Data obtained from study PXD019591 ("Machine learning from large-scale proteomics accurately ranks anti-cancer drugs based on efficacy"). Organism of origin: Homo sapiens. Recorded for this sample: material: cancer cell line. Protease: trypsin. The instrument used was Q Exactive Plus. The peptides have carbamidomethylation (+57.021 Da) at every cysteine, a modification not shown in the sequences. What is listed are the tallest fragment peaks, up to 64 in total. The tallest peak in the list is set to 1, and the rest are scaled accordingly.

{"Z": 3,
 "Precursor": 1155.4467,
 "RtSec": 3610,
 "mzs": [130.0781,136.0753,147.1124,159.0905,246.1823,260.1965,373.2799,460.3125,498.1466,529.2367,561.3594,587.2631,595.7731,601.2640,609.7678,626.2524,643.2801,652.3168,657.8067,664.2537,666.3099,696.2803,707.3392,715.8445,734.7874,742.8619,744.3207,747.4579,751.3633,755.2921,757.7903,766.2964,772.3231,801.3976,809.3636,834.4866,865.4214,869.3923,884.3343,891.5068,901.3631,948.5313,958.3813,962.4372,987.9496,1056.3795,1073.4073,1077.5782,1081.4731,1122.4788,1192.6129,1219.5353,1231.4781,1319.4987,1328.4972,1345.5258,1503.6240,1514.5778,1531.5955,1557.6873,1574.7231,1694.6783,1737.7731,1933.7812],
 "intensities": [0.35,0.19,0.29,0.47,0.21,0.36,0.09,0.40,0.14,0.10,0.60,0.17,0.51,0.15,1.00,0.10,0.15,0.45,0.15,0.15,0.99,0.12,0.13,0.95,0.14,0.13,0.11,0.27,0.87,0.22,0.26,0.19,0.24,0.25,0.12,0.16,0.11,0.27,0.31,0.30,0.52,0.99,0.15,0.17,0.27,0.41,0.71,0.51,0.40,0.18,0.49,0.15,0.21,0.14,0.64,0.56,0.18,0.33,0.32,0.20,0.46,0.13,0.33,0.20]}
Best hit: QDRENEEGDTGNWYS[Phospho]S[Phospho]DEDEGGSSVTSILK [more likely than not, 75%]; or QDRENEEGDTGNWY[Phospho]SS[Phospho]DEDEGGSSVTSILK [less likely, 15%]; or QDRENEEGDTGNWY[Phospho]S[Phospho]SDEDEGGSSVTSILK [less likely, 10%]
Protein: Zinc finger CCCH domain-containing protein 4 (ZC3H4, Q9UPT8); Location: 793-822; Organism: Homo sapiens; Observed mass: 3463.318 Da
Fragment matches for the first candidate:
* 136.0753 = imm(Y)
* 147.1124 = y1
* 159.0905 = imm(W)
* 260.1965 = y2
* 373.2799 = y3
* 460.3125 = y4
* 529.2367 = b4
* 561.3594 = y5
* 626.2524 = b5-NH3
* 643.2801 = b5
* 652.3168 = y13-H2O++
* 664.2537 = b12-H2O++
* 744.3207 = a6
* 747.4579 = y7
* 755.2921 = b6-NH3
* 757.7903 = b13-NH3++
* 766.2964 = b13++
* 772.3231 = b6
* 834.4866 = y8
* 884.3343 = b7-NH3
* 891.5068 = y9
* 901.3631 = b7
* 948.5313 = y10
* 958.3813 = b8
* 1056.3795 = b9-NH3
* 1073.4073 = b9
* 1077.5782 = y11
* 1192.6129 = y12
* 1231.4781 = b11
* 1328.4972 = b12-NH3
* 1345.5258 = b12
* 1514.5778 = b13-NH3
* 1531.5955 = b13
* 1694.6783 = b14